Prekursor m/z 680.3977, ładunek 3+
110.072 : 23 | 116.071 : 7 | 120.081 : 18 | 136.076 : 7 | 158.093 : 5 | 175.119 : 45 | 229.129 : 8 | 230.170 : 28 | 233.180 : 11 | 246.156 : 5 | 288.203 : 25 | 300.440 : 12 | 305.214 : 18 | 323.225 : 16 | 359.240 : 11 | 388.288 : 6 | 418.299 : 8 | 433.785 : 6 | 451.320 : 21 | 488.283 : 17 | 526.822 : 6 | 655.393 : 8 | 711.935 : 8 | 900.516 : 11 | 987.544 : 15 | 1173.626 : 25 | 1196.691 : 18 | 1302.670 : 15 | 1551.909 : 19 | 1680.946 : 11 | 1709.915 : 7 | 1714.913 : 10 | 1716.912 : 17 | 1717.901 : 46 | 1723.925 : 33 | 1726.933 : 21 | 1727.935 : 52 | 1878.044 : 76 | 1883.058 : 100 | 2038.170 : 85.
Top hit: [+304.2071]-K[+304.2071]EWSGLLEELAR - 0.99
PTMs: a TMTpro tag on the N-terminus and a TMTpro tag on K1
Theoretical neutral mass: 2038.1708 Da
Share of listed intensity explained: 29%
Bonds covered: 11 of 11
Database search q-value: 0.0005
Source protein: ATP-dependent 6-phosphofructokinase, platelet type (PFKP, Q01813)
Taxon: Homo sapiens
Order taken from the database: none
Peak identities: 175.119 = y1; 246.156 = y2; 359.240 = y3; 488.283 = y4; 900.516 = y8; 987.544 = y9; 1173.626 = y10; 1302.670 = y11; 433.785 = b2²⁺; 526.822 = b3²⁺; 1196.691 = b5; 655.393 = b6²⁺; 711.935 = b7²⁺; 1551.909 = b8; 1680.946 = b9; 158.093 = y1-NH3; 229.129 = y2-NH3; 305.214 = cleaved tag

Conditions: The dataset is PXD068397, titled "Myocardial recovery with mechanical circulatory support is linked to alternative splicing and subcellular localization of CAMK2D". Taxonomy: Homo sapiens. Proteins were proteolysed with trypsin. Which instrument? Q Exactive HF-X. Peaks come from MaxQuant's processed lists, in which most multiply charged fragments are given as 1+.